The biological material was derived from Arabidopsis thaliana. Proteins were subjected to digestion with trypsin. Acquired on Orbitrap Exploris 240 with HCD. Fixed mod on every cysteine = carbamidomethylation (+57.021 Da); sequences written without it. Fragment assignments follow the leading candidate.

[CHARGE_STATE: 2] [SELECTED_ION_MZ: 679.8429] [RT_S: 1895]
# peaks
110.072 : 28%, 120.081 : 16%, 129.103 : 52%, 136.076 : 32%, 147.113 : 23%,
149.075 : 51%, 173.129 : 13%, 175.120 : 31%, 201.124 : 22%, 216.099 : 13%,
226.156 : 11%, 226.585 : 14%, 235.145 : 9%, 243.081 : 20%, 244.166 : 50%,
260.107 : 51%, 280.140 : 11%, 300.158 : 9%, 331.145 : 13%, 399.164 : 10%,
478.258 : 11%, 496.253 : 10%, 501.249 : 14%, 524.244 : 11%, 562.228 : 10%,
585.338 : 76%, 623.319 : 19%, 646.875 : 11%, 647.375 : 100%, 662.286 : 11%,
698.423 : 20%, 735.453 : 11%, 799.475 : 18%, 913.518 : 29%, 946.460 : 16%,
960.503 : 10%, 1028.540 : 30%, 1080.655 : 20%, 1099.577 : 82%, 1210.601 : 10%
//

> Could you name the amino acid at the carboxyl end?
Arginine, written R.

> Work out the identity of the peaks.
ion	m/z
y1+	175.120
y5+	585.338
y6+	698.423
y7+	799.475
y8+	913.518
y9+	1028.540
y10+	1099.577
b2+	260.107
b3+	331.145
y11-NH3+	1210.601
b2-NH3+	243.081

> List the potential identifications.
1) MQADNTLPLAQ(deam)R (0.95)